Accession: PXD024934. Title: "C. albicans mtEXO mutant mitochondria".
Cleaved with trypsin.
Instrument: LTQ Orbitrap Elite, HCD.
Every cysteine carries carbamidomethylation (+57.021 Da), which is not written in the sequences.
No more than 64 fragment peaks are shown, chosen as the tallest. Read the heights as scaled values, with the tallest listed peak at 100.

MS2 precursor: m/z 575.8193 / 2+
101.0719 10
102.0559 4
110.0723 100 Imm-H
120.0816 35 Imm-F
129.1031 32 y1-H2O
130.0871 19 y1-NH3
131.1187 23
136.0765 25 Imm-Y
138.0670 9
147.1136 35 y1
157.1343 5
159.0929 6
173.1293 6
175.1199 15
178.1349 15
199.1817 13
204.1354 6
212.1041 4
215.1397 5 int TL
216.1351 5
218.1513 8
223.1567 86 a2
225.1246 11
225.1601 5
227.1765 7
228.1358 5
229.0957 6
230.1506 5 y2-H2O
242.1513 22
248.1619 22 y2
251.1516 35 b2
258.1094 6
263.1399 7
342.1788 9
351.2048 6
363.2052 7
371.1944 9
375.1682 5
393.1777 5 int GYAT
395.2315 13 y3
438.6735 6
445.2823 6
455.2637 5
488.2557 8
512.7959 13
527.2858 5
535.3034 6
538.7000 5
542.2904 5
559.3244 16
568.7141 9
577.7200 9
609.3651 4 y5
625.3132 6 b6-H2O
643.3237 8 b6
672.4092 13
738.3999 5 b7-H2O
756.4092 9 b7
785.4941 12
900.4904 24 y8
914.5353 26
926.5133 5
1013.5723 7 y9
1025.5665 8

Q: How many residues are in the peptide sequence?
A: The peptide has 10 residues.

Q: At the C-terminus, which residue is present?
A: The residue is lysine (K).

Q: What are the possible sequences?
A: HIGYATLFTK, probability 99%

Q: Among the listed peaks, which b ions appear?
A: b2, b6 and b7.

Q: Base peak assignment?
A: Identity of m/z 110.0723: Imm-H - the immonium ion of histidine.